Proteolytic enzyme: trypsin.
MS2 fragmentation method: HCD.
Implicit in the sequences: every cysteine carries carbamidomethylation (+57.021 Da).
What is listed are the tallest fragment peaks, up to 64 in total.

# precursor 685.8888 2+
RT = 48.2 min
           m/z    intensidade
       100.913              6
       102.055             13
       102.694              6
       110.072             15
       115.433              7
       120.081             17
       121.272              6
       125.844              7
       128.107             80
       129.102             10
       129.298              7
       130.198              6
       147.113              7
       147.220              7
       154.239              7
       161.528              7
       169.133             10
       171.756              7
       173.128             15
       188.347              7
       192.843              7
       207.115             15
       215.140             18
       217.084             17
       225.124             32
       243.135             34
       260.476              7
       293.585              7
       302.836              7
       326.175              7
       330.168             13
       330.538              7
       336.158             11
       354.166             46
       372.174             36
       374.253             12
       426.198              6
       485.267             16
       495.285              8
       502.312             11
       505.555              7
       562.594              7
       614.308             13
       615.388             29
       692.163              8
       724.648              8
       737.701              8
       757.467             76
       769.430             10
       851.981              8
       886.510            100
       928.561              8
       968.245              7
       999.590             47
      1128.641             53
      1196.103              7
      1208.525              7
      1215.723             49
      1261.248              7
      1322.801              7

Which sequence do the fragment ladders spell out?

The precursor at m/z 685.8888, charge 2+, has a neutral mass of 1369.763 Da.

Here is the y series, read from the C-terminus and starting from water plus a proton (19.018):
y1 147.113: +128.095 = K
y3 374.253: +227.140 = a gap that may be A + R, or L/I + N, or Q + V (this step gives no order)
y4 502.312: +128.059 = Q
y5 615.388: +113.076 = L/I
y7 757.467: +142.079 = possibly A + A
y8 886.510: +129.043 = E
y9 999.590: +113.080 = L/I
y10 1128.641: +129.051 = E
Step from the last y ion to MH+: 242.13 = a gap that may be E + L/I, or K + N (this step gives no order)

b series (read from the N-terminus; start 1.007, a proton):
b2 243.135: +242.128 = a gap that may be E + L/I, or K + N (this step gives no order)
b3 372.174: +129.039 = E
b4 485.267: +113.093 = L/I
b5 614.308: +129.041 = E

Combined: [gap 242.128]ELE[gap 142.079]LQ[gap 227.140]K. These steps give only the mass of each gap. Any L could be I.

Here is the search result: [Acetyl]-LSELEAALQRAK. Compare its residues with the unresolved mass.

- [Acetyl]-LS: calculated 242.127, observed 242.128
- AA: calculated 142.074, observed 142.079
- RA: calculated 227.138, observed 227.140
The peptide's calculated mass is 1369.757 Da.

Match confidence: 0.99
Annotation: 102.055 imm. E, 128.107 a_1, 129.102 y_1-H2O, 147.113 y_1, 215.140 a_2, 217.084 internal SE, 225.124 b_2-H2O, 243.135 b_2, 330.168 internal SEL, 354.166 b_3-H2O, 372.174 b_3, 374.253 y_3, 485.267 b_4, 502.312 y_4, 614.308 b_5, 615.388 y_5, 757.467 y_7, 886.510 y_8, 999.590 y_9, 1128.641 y_10